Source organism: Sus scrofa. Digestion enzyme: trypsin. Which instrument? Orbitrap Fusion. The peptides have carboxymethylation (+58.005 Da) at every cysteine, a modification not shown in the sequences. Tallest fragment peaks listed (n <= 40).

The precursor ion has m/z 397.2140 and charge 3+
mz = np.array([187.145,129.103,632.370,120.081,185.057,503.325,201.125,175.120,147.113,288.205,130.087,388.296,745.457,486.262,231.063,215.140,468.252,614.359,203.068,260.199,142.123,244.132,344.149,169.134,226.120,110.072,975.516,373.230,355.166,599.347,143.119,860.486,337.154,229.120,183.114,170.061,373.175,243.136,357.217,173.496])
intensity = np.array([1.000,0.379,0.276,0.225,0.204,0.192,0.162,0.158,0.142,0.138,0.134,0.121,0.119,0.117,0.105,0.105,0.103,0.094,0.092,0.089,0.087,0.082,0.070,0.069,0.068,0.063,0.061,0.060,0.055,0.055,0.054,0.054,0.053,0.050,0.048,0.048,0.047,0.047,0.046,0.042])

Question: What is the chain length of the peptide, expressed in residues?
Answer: Peptide length = 10 residues.

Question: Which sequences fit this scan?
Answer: TIDDLEDKLK
Estimated confidence: 99%

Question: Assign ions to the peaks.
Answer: a2 (187.15), y1-H2O (129.10), y5 (632.37), y4 (503.33), int. ID-CO (201.13), y1 (147.11), y1-NH3 (130.09), y3 (388.30), y6 (745.46), int. LEDK (486.26), int. DD (231.06), b2 (215.14), y5-H2O (614.36), int. DD-CO (203.07), y2 (260.20), int. DK (244.13), int. IDD (344.15), y8 (975.52), y6++ (373.23), int. EDK-H2O (355.17), y7 (860.49), int. ID (229.12), int. EDK (373.18), int. LE (243.14), int. DKL (357.22)

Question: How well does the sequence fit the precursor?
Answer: m/z calculated: 397.2152. Resulting error: -3.0 ppm.